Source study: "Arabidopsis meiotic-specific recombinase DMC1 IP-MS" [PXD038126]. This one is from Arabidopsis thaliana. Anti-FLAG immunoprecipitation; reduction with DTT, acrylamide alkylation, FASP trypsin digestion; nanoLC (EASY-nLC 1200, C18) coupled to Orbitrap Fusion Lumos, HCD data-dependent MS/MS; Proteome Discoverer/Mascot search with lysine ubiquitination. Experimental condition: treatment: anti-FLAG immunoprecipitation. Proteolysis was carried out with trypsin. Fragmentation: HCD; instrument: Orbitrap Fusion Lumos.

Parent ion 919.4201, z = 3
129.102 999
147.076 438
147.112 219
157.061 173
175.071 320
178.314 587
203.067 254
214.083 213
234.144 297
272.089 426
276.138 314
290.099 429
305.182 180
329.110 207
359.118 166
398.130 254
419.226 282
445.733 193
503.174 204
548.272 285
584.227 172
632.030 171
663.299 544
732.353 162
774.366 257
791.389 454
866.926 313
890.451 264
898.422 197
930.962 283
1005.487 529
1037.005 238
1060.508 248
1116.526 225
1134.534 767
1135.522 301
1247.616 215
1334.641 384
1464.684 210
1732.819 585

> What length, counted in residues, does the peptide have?
It contains 26 residues.

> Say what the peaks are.
147.11 [y1+]; 234.14 [y2+]; 305.18 [y3+]; 419.23 [y4+]; 548.27 [y5+]; 663.30 [y6+]; 791.39 [y7+]; 890.45 [y8+]; 445.73 [y8++]; 1005.49 [y9+]; 1134.53 [y10+]; 1247.62 [y11+]; 1334.64 [y12+]; 732.35 [y13++]; 1732.82 [y16+]; 866.93 [y16++]; 930.96 [y17++]; 175.07 [b2+]; 290.10 [b3+]; 129.10 [y1-H2O+]; 774.37 [y7-NH3+]; 1116.53 [y10-H2O+]; 1060.51 [y19-NH3++]; 157.06 [b2-H2O+]; 272.09 [b3-H2O+]; 359.12 [b4-H2O+]; 503.17 [b6-H2O+]; 147.08 [a2+]; 203.07 [int SD]; 276.14 [int M[Oxidation]K]

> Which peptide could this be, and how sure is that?
1. SSDSGSVEM[Oxidation]KPTAESLEDVKDENASK - 99%

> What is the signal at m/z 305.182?
m/z 305.182, ion y3+, the last 3 residues (ASK), charge 1+.